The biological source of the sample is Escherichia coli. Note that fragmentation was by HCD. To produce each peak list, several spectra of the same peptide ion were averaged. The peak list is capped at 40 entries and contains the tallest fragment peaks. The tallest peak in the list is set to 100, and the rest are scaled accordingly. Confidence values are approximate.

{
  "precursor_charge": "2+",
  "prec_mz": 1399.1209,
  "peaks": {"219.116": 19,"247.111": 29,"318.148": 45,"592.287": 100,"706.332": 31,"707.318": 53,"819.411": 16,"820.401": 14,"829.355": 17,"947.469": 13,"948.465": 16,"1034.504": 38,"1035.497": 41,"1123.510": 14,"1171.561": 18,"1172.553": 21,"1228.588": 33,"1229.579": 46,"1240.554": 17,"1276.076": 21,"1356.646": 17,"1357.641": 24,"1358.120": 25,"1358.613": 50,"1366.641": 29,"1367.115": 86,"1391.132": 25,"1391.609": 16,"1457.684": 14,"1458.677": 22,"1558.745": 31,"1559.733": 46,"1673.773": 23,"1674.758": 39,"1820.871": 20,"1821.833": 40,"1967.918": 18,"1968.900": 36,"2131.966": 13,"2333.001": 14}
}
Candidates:
1. M(+15.99)VAFSNYFFDTTQGHSQIN(+0.98)GC(+57.02)TVR	firm
PTMs: oxidation on M1, deamidation on N19 and carbamidomethylation on C21
Formula: C121H177N33O40S2
Bond coverage: 17 of 23
From protein: Tryptophanase (tnaA, P0A853)
Residues: 128-151
Protein's organism: Escherichia coli
Matched peaks: a2 at 219.116 | b2 at 247.111 | b3 at 318.148 | y5 at 592.287 | y6 at 707.318 | y7 at 820.401 | b7 at 829.355 | y8 at 948.465 | y9 at 1035.497 | b9 at 1123.510 | y10 at 1172.553 | y11 at 1229.579 | y21^2 at 1240.554 | y22^2 at 1276.076 | y12 at 1357.641 | prec-64^2 at 1367.115 | y13 at 1458.677 | y14 at 1559.733 | y15 at 1674.758 | y16 at 1821.833 | y17 at 1968.900 | y18 at 2131.966 | y20 at 2333.001